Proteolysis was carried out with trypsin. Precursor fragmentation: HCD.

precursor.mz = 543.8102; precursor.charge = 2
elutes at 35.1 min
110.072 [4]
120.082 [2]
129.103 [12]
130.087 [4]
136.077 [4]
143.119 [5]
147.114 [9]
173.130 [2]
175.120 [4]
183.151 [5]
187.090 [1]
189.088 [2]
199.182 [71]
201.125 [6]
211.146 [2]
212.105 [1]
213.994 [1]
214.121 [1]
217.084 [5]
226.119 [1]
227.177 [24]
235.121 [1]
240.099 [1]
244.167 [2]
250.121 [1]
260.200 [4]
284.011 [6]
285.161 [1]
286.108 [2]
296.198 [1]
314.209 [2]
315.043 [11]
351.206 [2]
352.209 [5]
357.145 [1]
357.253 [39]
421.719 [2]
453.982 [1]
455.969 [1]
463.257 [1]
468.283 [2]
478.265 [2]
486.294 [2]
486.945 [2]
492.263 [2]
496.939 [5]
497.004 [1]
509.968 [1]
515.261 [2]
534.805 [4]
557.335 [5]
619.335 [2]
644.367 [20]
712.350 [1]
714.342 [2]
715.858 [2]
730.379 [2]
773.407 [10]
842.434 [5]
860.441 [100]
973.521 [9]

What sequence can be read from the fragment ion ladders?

Precursor m/z 543.8102, charge 2+, neutral mass 1085.606 Da.

Here is the y series, read from the C-terminus and starting from water plus a proton (19.018):
y1 147.114: +128.096 = K
y2 260.200: +113.086 = L/I
y3 357.253: +97.053 = P
y4 486.294: +129.041 = tentatively E
y5 557.335: +71.041 = A
y6 644.367: +87.032 = S
y7 773.407: +129.040 = E
y8 860.441: +87.034 = S
y9 973.521: +113.080 = L/I
Gap between the last y ion and the whole peptide (MH+): 113.09 = L/I

For the b series, read from the N-terminus and start from a proton (1.007):
b2 227.177: +226.170 = tentatively L/I + L/I
b3 314.209: +87.032 = S

These steps get as far as LLSESA<gap 129.041>PLK, leaving the gaps open. I and L are not distinguished.

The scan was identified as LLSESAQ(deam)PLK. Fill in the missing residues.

- Q(deam): calculated 129.043, observed 129.041
The peptide's calculated mass is 1085.597 Da.

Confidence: 0.99
Interpreted peaks: 860.441: y_8 | 199.182: a_2 | 357.253: y_3 | 227.177: b_2 | 644.367: y_6 | 129.103: y_1-H2O | 773.407: y_7 | 147.114: y_1 | 973.521: y_9 | 201.125: internal-LS | 842.434: y_8-H2O | 183.151: internal-PL-CO | 217.084: internal-SE | 557.335: y_5 | 130.087: y_1-NH3 | 534.805: p-H2O++ | 260.200: y_2 | 173.130: internal-LS-CO | 189.088: internal-SE-CO | 468.283: y_4-H2O | 211.146: internal-PL | 486.294: y_4 | 478.265: y_9-H2O++ | 314.209: b_3 | 421.719: y_8-H2O++ | 712.350: b_7-H2O | 296.198: b_3-H2O